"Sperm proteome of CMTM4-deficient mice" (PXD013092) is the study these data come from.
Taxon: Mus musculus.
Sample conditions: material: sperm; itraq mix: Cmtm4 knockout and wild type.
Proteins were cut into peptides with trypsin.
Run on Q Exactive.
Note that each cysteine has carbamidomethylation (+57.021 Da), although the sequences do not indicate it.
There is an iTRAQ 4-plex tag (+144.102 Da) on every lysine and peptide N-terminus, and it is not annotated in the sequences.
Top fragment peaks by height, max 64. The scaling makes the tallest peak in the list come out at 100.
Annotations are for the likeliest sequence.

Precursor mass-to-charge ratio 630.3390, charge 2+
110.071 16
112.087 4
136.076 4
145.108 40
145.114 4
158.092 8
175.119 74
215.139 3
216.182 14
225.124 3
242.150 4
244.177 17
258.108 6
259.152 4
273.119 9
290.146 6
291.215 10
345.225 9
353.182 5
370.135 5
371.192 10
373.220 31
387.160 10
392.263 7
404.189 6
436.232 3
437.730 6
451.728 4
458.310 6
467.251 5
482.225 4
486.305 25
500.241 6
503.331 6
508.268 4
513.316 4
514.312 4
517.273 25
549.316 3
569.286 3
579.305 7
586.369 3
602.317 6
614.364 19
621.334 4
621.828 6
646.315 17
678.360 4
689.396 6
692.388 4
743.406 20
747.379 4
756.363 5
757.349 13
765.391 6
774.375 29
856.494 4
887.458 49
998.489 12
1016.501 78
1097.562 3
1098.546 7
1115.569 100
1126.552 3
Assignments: y8 1016.501 | y1 175.119 | y7 887.458 | cleaved tag 145.108 | b2 373.220 | y6 774.375 | y4 517.273 | b3 486.305 | b5 743.406 | b4 614.364 | b1 244.177 | y5 646.315 | a1 216.182 | y6-NH3 757.349 | y8-H2O 998.489 | y3-NH3 387.160 | int(ELQ) 371.192 | y2-NH3 273.119 | a2 345.225 | y1-NH3 158.092 | y3 404.189 | a3 458.310 | y4-NH3 500.241 | int(QE) 258.108 | y2 290.146 | prec-NH3++ 621.828 | int(ELQ-H2O) 353.182 | y6-H2O 756.363 | prec-H2O++ 621.334 | int(LQ) 242.150 | imm(R-NH3) 112.087 | b6 856.494 | a4 586.369
Top candidate: VELQELNDR
Match probability: 99%
Modified residues: only the fixed ones
Precursor mass error: -0.4 ppm
Backbone bonds with an ion: 8 of 8
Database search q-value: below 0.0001
Stretches of unproven order: none